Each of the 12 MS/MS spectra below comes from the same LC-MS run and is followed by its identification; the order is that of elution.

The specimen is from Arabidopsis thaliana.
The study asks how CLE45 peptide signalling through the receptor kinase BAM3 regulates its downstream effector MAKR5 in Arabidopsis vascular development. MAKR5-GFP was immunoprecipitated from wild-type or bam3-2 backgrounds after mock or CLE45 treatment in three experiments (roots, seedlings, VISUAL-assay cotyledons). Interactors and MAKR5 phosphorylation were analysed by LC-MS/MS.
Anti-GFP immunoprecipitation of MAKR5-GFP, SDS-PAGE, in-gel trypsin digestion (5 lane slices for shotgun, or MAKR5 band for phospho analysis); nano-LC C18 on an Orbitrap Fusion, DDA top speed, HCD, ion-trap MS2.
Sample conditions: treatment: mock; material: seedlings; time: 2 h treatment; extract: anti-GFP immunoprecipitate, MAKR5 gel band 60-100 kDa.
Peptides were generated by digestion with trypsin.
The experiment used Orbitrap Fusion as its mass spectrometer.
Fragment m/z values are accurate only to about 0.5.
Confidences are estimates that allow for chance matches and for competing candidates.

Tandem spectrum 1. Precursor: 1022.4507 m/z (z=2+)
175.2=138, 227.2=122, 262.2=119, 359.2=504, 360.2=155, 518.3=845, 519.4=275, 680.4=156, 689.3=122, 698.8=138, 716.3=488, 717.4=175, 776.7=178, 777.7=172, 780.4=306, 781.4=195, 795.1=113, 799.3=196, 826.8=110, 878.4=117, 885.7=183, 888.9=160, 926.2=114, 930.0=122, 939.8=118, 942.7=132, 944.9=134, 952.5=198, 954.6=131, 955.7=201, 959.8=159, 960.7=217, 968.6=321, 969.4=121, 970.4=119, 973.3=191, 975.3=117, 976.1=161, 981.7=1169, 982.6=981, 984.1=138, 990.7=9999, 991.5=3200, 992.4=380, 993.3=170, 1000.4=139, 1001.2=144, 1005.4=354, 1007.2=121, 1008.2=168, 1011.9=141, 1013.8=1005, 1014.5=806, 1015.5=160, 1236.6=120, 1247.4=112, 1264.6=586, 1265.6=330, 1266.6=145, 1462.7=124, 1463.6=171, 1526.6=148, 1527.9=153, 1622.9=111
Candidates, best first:
1. SRDHTVSATHGDM(+15.99)DQNTR (prob. 90%)
Explained intensity: 16%; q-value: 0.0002; Order not fixed by the main ion series: S1-D3, H4-H10, G11-D12, M13-D14, Q15-T17
Fragment ions:
y1+: 175.2
b3+: 359.2
b3+ M+1: 360.2
y4+: 518.3
y4+ M+1: 519.4
y6+: 780.4
y6+ M+1: 781.4
y8+: 952.5
precursor-H2O++: 1013.8
b12+: 1264.6
b12+ M+1: 1265.6

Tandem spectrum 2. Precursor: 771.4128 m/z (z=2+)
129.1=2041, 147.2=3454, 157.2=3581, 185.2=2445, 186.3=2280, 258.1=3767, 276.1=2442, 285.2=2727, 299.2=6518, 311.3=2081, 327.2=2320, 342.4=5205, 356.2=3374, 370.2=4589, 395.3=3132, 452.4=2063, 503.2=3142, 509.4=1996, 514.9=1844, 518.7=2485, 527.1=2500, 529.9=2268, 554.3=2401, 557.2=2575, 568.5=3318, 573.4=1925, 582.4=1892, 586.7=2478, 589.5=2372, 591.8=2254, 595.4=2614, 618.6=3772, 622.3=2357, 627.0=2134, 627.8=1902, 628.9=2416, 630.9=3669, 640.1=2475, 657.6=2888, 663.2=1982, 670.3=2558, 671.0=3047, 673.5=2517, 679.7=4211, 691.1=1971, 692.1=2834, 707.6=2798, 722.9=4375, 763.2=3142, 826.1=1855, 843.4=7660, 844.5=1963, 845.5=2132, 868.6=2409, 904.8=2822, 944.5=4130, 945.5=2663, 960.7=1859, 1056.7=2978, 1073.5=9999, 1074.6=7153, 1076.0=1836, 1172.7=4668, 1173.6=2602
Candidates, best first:
1. ALNAVETPKDVQEK (prob. 99%)
Explained intensity: 42%; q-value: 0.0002; Order not fixed by the main ion series: A1-L2, P8-D10, V11-Q12
Fragment ions:
y1-H2O+: 129.1
y1+: 147.2
a2+: 157.2
b2+: 185.2
y2-H2O+: 258.1
y2+: 276.1
b3+: 299.2
b4+: 370.2
b5-NH3+: 452.4
y4+: 503.2
y11++: 622.3
y12++: 679.7
y7+: 843.4
y7+ M+1: 844.5
y8+: 944.5
y8+ M+1: 945.5
y9+: 1073.5
y9+ M+1: 1074.6
y10+: 1172.7
y10+ M+1: 1173.6

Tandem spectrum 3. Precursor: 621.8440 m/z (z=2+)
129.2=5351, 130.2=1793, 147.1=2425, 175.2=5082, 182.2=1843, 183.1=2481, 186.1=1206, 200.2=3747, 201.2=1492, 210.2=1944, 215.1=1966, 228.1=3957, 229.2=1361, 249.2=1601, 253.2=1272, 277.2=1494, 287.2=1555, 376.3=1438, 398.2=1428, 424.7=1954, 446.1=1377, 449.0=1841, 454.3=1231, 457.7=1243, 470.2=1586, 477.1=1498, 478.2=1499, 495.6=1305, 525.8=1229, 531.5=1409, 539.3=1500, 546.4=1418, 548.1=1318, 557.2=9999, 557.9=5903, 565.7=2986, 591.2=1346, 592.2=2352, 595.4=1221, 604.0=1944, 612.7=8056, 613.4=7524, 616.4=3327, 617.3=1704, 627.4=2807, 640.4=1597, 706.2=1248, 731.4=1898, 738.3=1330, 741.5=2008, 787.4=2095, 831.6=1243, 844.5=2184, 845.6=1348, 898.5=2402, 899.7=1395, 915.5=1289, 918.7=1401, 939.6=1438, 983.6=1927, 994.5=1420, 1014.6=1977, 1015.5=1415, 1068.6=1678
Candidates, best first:
1. EIRLDIAQER (prob. 98%)
Explained intensity: 30%; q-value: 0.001; Order not fixed by the main ion series: I2-R3, I6-Q8
Fragment ions:
y1+: 175.2
a2+: 215.1
y9++: 557.2
precursor-H2O++: 612.7
y5+: 616.4
y5+ M+1: 617.3
b5+: 627.4
y6+: 731.4
y7+: 844.5
y7+ M+1: 845.6
b8+: 939.6
y8-NH3+: 983.6
b9+: 1068.6

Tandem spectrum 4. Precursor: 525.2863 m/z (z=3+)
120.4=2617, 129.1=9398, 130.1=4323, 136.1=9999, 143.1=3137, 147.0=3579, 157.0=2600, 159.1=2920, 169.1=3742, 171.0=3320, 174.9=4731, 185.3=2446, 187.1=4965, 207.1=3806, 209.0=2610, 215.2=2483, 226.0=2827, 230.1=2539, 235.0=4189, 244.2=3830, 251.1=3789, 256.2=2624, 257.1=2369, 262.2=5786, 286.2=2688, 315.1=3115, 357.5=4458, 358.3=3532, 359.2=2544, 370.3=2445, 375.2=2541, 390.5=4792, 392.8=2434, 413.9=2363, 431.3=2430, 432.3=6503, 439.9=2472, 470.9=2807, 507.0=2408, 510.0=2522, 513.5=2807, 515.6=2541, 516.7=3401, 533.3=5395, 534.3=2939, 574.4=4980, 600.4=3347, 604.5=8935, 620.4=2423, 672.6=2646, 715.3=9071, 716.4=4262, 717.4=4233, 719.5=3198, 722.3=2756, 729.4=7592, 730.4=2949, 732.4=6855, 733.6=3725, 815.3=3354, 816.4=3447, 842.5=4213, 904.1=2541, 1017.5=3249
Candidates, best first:
1. VDTKIDGIQATGLDK (prob. 99%)
Explained intensity: 33%; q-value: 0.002; Order not fixed by the main ion series: V1-D2, T3-I5, D6-G7
Fragment ions:
y1-H2O+: 129.1
y1+: 147.0
a2+: 187.1
b2+: 215.2
y2+: 262.2
y3+: 375.2
y4+: 432.3
y5+: 533.3
b12++: 600.4
y6+: 604.5
b7+: 729.4
b7+ M+1: 730.4
y7+: 732.4
y7+ M+1: 733.6
b8+: 842.5
y10+: 1017.5

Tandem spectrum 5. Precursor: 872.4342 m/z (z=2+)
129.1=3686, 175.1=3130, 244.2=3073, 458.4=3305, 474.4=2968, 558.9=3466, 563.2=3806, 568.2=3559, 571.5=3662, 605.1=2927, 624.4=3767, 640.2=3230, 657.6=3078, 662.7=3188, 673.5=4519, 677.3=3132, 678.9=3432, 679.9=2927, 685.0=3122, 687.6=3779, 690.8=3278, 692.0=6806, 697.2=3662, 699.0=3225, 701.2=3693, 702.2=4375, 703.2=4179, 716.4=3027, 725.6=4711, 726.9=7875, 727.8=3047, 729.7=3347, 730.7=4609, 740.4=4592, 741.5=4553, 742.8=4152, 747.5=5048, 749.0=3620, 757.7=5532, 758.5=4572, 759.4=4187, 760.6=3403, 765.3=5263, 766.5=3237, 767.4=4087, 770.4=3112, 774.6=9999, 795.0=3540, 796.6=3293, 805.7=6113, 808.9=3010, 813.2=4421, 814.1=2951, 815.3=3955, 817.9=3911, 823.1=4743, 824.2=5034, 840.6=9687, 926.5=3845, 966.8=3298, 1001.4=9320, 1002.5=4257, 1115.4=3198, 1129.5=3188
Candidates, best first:
1. M(+15.99)LAGLLKPDDTEGPDR (prob. 90%)
Explained intensity: 12%; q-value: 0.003; Species: Arabidopsis thaliana; Order not fixed by the main ion series: M1-L6, D9-D15
Fragment ions:
y1+: 175.1
a5+: 474.4
b8+: 840.6
y9+: 1001.4
y9+ M+1: 1002.5
y10+: 1129.5

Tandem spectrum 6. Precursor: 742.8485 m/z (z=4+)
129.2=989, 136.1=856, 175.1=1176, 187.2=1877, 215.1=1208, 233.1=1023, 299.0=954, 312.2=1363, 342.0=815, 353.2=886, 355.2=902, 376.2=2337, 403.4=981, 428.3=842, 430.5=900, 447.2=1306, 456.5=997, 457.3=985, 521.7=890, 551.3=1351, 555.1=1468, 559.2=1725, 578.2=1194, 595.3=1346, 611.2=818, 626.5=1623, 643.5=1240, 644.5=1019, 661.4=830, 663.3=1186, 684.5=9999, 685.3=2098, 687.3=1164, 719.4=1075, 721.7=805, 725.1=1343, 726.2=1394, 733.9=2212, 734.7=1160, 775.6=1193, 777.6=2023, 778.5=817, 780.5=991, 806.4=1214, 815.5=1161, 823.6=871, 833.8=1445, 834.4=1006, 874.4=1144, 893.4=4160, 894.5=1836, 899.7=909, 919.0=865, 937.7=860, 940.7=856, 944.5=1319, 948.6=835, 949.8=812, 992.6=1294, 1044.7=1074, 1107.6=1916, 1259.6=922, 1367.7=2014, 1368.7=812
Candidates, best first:
1. DVNTM(+15.99)PGPTQNMLSVPYDVSSGGGVHHR (prob. 85%)
2. DVNTMPGPTQNM(+15.99)LSVPYDVSSGGGVHHR (prob. 15%)
Explained intensity: 45%; Order not fixed by the main ion series: D1-V2, N3-N11, M12-L13, P16-Y17, G22-H26
Fragment ions (top candidate):
Y immonium: 136.1
y1+: 175.1
a2+: 187.2
b2+: 215.1
y2+: 312.2
y9++: 447.2
b5-H2O+: 559.2
y13++: 684.5
y7+: 719.4
y14++: 733.9
y15++: 777.6
y8+: 806.4
y9+: 893.4
y9+ M+1: 894.5
y17++: 899.7
y26+++: 919.0
y10+: 992.6
y11+: 1107.6
y13+: 1367.7
y13+ M+1: 1368.7

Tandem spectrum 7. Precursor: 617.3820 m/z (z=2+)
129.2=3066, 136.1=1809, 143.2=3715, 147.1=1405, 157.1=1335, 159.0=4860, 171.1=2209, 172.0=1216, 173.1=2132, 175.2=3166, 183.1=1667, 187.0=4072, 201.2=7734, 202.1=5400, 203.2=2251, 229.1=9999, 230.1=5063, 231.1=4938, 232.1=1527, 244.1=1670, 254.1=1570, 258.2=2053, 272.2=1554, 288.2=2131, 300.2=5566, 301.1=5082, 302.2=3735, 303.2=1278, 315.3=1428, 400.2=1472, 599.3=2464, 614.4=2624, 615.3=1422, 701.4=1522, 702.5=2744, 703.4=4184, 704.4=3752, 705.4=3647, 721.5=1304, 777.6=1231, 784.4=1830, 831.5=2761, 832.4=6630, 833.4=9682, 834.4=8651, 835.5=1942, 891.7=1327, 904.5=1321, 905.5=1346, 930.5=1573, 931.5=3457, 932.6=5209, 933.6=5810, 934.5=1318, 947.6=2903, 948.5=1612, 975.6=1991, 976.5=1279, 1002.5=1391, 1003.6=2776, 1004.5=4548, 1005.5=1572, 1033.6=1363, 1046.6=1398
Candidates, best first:
1. LSAAGIYGILKK (prob. 99%)
Explained intensity: 15%; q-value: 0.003; Order not fixed by the main ion series: L1-S2, Y7-K11
Fragment ions:
Y immonium: 136.1
y1+: 147.1
a2+: 173.1
b2-H2O+: 183.1
b2+: 201.2
a3+: 244.1
b3-H2O+: 254.1
y2-NH3+: 258.2
b3+: 272.2
a4+: 315.3
b5+: 400.2
y6+: 721.5
y8+: 891.7
y10+: 1033.6

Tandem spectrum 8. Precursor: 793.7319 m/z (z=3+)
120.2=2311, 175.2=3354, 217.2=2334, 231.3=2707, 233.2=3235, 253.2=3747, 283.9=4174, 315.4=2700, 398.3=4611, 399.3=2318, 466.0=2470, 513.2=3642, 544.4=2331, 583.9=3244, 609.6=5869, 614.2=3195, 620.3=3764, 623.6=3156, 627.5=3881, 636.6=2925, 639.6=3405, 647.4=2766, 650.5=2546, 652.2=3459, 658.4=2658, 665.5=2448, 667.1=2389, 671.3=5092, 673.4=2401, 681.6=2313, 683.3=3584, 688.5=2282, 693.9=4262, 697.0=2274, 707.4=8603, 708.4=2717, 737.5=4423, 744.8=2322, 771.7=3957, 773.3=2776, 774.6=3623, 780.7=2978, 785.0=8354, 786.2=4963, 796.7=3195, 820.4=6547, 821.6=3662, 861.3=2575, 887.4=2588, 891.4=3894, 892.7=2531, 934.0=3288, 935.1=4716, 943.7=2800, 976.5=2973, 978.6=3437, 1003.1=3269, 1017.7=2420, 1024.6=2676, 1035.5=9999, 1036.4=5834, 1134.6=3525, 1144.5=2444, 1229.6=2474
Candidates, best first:
1. FLHDPSKDTGFVGSALSSNMIR (prob. 99%)
Explained intensity: 34%; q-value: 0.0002; Order not fixed by the main ion series: F1-H3, P5-F11, S18-I21
Fragment ions:
F immonium: 120.2
y1+: 175.2
a2+: 233.2
b3+: 398.3
b4+: 513.2
y5+: 620.3
y6+: 707.4
y6+ M+1: 708.4
b14++ or y21+++: 744.8
b15++: 780.7
y7+: 820.4
y7+ M+1: 821.6
y8+: 891.4
y18++: 934.0
y9+: 978.6
y10+: 1035.5
y10+ M+1: 1036.4
y11+: 1134.6

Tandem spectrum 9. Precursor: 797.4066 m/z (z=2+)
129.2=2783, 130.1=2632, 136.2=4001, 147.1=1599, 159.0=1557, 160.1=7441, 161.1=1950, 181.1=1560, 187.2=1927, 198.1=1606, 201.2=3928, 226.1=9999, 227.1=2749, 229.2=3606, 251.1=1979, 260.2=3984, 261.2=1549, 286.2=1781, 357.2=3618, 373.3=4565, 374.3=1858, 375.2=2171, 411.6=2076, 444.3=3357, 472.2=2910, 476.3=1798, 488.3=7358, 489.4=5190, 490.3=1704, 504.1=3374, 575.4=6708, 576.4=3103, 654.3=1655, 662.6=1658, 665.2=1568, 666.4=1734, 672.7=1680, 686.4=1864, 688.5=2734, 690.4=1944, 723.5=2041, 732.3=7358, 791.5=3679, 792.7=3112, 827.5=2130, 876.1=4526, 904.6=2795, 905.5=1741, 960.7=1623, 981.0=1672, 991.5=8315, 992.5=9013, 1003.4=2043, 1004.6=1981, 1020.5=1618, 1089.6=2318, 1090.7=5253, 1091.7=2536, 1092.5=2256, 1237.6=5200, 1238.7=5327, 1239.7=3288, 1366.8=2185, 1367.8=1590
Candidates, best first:
1. MPQFVSLSESPMLK (prob. 99%)
Explained intensity: 44%; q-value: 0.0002; Order not fixed by the main ion series: S8-E9, P11-M12
Fragment ions:
y1-H2O+: 129.2
y1+: 147.1
a2+: 201.2
b2+: 229.2
y2+: 260.2
b3+: 357.2
y3-H2O+: 373.3
a4+: 476.3
y4+: 488.3
b4+: 504.1
y5+: 575.4
y5+ M+1: 576.4
y6-H2O+: 686.4
b6+: 690.4
y13++: 732.3
y7+: 791.5
y8+: 904.6
y8+ M+1: 905.5
y9+: 991.5
b10-NH3+: 1089.6
y10+: 1090.7
y10+ M+1: 1091.7
y11+: 1237.6

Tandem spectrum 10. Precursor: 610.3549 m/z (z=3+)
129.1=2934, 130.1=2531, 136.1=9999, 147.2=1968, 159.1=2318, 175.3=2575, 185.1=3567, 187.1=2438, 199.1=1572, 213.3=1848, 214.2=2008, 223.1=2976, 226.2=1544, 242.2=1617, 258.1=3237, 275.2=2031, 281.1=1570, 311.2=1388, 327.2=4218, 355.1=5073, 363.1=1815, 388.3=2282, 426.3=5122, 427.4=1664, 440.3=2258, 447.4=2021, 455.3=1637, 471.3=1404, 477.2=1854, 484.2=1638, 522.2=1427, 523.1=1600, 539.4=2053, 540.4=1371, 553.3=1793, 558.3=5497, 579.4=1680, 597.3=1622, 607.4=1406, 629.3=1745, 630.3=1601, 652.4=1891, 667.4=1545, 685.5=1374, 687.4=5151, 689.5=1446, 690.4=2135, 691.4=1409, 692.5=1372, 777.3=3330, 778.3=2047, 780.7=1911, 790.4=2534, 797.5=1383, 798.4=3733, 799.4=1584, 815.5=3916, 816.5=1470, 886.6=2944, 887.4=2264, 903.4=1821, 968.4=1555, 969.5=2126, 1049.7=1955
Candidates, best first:
1. IVNVLIGAYAQEGLIQK (prob. 99%)
Explained intensity: 40%; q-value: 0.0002; Order not fixed by the main ion series: I1-V2, G7-A8, G13-L14
Fragment ions:
Y immonium: 136.1
y1+: 147.2
a2+: 185.1
b2+: 213.3
y2+: 275.2
b3+: 327.2
y3+: 388.3
b4+: 426.3
b4+ M+1: 427.4
b5+: 539.4
y5+: 558.3
b6+: 652.4
y6+: 687.4
b8+: 780.7
y7-H2O+: 797.5
y7+: 815.5
y7+ M+1: 816.5
y8+: 886.6
y9+: 1049.7

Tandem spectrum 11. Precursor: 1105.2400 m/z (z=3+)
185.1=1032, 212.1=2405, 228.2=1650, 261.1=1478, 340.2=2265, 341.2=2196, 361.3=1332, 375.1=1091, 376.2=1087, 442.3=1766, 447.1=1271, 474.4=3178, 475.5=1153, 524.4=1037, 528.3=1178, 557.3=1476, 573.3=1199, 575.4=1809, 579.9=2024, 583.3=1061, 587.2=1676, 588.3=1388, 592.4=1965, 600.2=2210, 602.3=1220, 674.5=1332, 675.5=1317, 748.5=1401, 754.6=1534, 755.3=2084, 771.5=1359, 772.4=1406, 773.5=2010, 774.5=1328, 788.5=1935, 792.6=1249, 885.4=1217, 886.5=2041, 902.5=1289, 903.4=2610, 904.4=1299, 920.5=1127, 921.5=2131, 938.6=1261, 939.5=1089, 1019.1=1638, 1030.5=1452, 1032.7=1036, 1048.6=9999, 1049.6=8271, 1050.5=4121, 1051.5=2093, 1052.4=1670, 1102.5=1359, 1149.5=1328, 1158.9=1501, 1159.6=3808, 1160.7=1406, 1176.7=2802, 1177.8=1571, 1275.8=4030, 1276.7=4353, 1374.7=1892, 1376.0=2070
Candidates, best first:
1. LVQTYSVFPNQMETSDVVVQPYNSLLTLK (prob. 99%)
Explained intensity: 39%; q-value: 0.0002; Order not fixed by the main ion series: L1-T4, Y5-F8, P9-N10, M12-V18, P21-Y22, S24-L25, T27-K29
Fragment ions:
y3+: 361.3
b4+: 442.3
y4+: 474.4
y4+ M+1: 475.5
y6+: 674.5
y7-NH3+: 771.5
y7+: 788.5
b8-H2O+: 920.5
b8+: 938.6
y18++: 1019.1
y9+: 1048.6
y9+ M+1: 1049.6
b10+: 1149.5
y10-NH3+: 1159.6
y10-NH3+ M+1: 1160.7
y10+: 1176.7
y10+ M+1: 1177.8
y11+: 1275.8

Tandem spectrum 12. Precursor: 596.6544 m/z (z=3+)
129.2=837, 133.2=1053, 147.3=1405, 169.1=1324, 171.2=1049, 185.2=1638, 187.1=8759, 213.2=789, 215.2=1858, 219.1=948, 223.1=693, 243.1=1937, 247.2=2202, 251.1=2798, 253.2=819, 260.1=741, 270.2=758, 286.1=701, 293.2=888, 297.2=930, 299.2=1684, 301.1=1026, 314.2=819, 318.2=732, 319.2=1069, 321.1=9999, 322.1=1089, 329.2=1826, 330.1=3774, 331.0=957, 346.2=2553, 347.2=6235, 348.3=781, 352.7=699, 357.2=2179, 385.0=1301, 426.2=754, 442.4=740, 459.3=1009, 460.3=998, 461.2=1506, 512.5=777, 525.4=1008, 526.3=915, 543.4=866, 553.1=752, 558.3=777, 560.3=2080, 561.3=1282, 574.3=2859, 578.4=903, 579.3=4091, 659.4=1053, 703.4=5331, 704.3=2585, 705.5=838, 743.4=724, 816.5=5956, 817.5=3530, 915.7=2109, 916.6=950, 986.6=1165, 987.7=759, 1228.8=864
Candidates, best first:
1. DVDMVIEAVIENISLK (prob. 99%)
Explained intensity: 51%; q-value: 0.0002; Order not fixed by the main ion series: D1-V2, N12-I13
Fragment ions:
y1-H2O+: 129.2
y1+: 147.3
a2+: 187.1
b2+: 215.2
y2-NH3+: 243.1
y2+: 260.1
y3-H2O+: 329.2
b3+: 330.1
y3+: 347.2
y4-H2O+: 442.4
b4+: 461.2
b10++: 543.4
y10++: 558.3
b5+: 560.3
y5+: 574.3
y6+: 703.4
y6+ M+1: 704.3
y7+: 816.5
y7+ M+1: 817.5
y8+: 915.7
y8+ M+1: 916.6
y9+: 986.6
y9+ M+1: 987.7
y11+: 1228.8